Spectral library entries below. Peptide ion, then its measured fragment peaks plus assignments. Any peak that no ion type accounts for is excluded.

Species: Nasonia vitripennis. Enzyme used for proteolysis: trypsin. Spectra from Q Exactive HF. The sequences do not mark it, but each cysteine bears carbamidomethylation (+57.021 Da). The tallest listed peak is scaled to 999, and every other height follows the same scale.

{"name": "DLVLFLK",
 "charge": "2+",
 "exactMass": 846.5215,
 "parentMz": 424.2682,
 "peakList": [[201.123,999,"a2+"],[229.118,278,"b2+"],[619.417,234,"y5+"],[86.097,205,"L/I immonium"],[520.348,198,"y4+"],[260.196,154,"y2+"],[407.264,140,"y3+"],[72.081,124,"V immonium"],[360.227,122,"int VLF"],[147.112,119,"y1+"],[213.159,85,"int LV"],[261.159,77,"int LF"],[129.102,70,"y1-H2O+"],[185.165,53,"int LV-CO"],[233.164,49,"int LF-CO"],[120.081,49,"F immonium"],[328.185,38,"b3+"],[84.081,35,"K-NH3 immonium"],[130.086,30,"y1-NH3+"],[88.040,28,"a1+"],[242.186,24,"y2-H2O+"],[473.312,15,"int LVLF"],[374.242,13,"int LFL"]]}
Confidence in the match: 99%

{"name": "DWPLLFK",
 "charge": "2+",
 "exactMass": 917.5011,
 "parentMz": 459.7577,
 "peakList": [[274.118,999,"a2+"],[617.400,759,"y5+"],[294.180,336,"y2+"],[211.144,313,"int PL"],[324.227,285,"int PLL"],[86.097,280,"L/I immonium"],[284.102,237,"b2-H2O+"],[302.112,218,"b2+"],[407.264,195,"y3+"],[309.203,139,"y5++"],[147.112,138,"y1+"],[129.102,125,"y1-H2O+"],[70.066,118,"P immonium"],[520.349,92,"y4+"],[120.081,87,"F immonium"],[183.149,85,"int PL-CO"],[84.081,72,"K-NH3 immonium"],[471.295,67,"int PLLF"],[130.086,65,"y1-NH3+"],[159.090,57,"W immonium"],[88.039,29,"a1+"],[276.169,28,"y2-H2O+"]]}
Confidence in the match: 99%